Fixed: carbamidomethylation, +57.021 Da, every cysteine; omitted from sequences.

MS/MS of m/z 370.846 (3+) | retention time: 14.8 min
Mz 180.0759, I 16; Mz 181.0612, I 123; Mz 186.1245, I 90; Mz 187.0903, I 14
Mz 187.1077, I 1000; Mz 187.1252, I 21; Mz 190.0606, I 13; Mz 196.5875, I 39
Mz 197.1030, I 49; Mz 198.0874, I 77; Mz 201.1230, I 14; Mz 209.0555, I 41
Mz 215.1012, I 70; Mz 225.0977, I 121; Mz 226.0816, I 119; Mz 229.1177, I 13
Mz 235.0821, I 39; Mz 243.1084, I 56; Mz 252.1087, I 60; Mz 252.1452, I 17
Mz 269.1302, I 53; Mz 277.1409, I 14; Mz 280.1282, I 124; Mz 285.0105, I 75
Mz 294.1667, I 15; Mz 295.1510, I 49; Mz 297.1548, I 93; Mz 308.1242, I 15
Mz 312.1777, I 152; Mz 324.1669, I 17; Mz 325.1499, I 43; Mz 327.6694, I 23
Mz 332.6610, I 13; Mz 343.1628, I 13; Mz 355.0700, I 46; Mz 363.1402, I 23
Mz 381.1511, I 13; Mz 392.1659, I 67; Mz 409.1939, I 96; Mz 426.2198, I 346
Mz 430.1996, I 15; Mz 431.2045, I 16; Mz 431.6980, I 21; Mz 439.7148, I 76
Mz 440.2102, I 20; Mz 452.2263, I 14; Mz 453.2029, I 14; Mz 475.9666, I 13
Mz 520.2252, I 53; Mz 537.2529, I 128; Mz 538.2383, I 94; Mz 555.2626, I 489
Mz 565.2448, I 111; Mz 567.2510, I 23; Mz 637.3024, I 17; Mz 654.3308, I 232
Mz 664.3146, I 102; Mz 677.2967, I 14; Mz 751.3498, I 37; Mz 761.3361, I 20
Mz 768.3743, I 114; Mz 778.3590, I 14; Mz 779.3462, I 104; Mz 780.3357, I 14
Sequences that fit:
#1 DVQNVENHR (90%)
Modifications: none
Chemical formula: C44H71N17O17
Calculated monoisotopic mass: 1109.5214 Da
Share of listed intensity explained: 64%
Protein match: Paraflagellar rod component (LMXM_09_1320, E9AMY4)
Location: 15-23
Species: Leishmania mexicana
Neutral mass: 1109.516 Da
Stretches of unproven order: D1-V2, H8-R9
Fragment assignments:
Mz 180.0759, I 16, label none; Mz 181.0612, I 123, label none; Mz 186.1245, I 90, label none; Mz 187.0903, I 14, label none
Mz 187.1077, I 1000, label a2; Mz 187.1252, I 21, label none; Mz 190.0606, I 13, label none; Mz 196.5875, I 39, label none
Mz 197.1030, I 49, label none; Mz 198.0874, I 77, label none; Mz 201.1230, I 14, label int. VE-CO; Mz 209.0555, I 41, label none
Mz 215.1012, I 70, label b2; Mz 225.0977, I 121, label none; Mz 226.0816, I 119, label none; Mz 229.1177, I 13, label int. VE
Mz 235.0821, I 39, label none; Mz 243.1084, I 56, label int. QN; Mz 252.1087, I 60, label int. NH; Mz 252.1452, I 17, label none
Mz 269.1302, I 53, label y4-H2O^2; Mz 277.1409, I 14, label none; Mz 280.1282, I 124, label none; Mz 285.0105, I 75, label none
Mz 294.1667, I 15, label y2-H2O; Mz 295.1510, I 49, label y2-NH3; Mz 297.1548, I 93, label none; Mz 308.1242, I 15, label none
Mz 312.1777, I 152, label y2; Mz 324.1669, I 17, label none; Mz 325.1499, I 43, label b3-H2O; Mz 327.6694, I 23, label y5^2
Mz 332.6610, I 13, label none; Mz 343.1628, I 13, label b3; Mz 355.0700, I 46, label none; Mz 363.1402, I 23, label int. ENH-H2O
Mz 381.1511, I 13, label int. ENH; Mz 392.1659, I 67, label none; Mz 409.1939, I 96, label y3-NH3; Mz 426.2198, I 346, label y3
Mz 430.1996, I 15, label none; Mz 431.2045, I 16, label none; Mz 431.6980, I 21, label none; Mz 439.7148, I 76, label y7-H2O^2
Mz 440.2102, I 20, label y7-NH3^2; Mz 452.2263, I 14, label none; Mz 453.2029, I 14, label none; Mz 475.9666, I 13, label none
Mz 520.2252, I 53, label none; Mz 537.2529, I 128, label y4-H2O; Mz 538.2383, I 94, label y4-NH3; Mz 555.2626, I 489, label y4
Mz 565.2448, I 111, label none; Mz 567.2510, I 23, label none; Mz 637.3024, I 17, label y5-NH3; Mz 654.3308, I 232, label y5
Mz 664.3146, I 102, label none; Mz 677.2967, I 14, label none; Mz 751.3498, I 37, label y6-NH3; Mz 761.3361, I 20, label none
Mz 768.3743, I 114, label y6; Mz 778.3590, I 14, label none; Mz 779.3462, I 104, label none; Mz 780.3357, I 14, label none

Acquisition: This sample is of Leishmania mexicana MHOM/GT/2001/U1103 origin. The sample: strain: MHOM/GT/2001/U1103 Cas9 T7; material: flagellar skeletons (axonemes) of promastigotes; genotype: parental (Cas9 T7); extract: detergent- and salt-insoluble flagellar skeleton fraction. The digesting enzyme was trypsin. Peptides were fragmented with HCD and the spectra were recorded on Q Exactive.